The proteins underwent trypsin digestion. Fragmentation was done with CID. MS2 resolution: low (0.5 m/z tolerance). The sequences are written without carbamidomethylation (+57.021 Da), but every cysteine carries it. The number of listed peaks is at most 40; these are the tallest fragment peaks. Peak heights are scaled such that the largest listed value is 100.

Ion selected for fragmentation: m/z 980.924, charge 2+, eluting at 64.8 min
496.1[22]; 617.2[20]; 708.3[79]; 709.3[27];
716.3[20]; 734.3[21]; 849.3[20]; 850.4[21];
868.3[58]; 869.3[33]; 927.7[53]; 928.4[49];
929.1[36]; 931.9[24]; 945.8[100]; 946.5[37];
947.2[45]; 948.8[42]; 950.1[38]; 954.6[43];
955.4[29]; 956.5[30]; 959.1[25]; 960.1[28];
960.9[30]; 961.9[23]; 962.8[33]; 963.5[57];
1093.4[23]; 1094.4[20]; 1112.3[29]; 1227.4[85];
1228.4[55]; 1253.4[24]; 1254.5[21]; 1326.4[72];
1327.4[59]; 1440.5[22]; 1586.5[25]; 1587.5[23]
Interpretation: CTIFIVDEDCPDSFSR
Confidence in the match: confident, 99%
Chemical formula: C83H125N21O30S2
Calculated mass: 1959.8343 Da
Bond coverage: 8 of 15
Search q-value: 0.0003
Neutral mass: 1959.833 Da
Assigned peaks:
  1227.4 y10
  708.3 y6
  1326.4 y11
  1327.4 y11 M+1
  868.3 y7
  1228.4 y10 M+1
  869.3 y7 M+1
  1112.3 y9
  709.3 y6 M+1
  1586.5 y13
  1253.4 b10
  1587.5 y13 M+1
  1093.4 b9
  496.1 y4
  850.4 y14++
  1254.5 b10 M+1
  734.3 b6
  716.3 b6-H2O
  617.2 b5-H2O
  849.3 b7
  1094.4 b9 M+1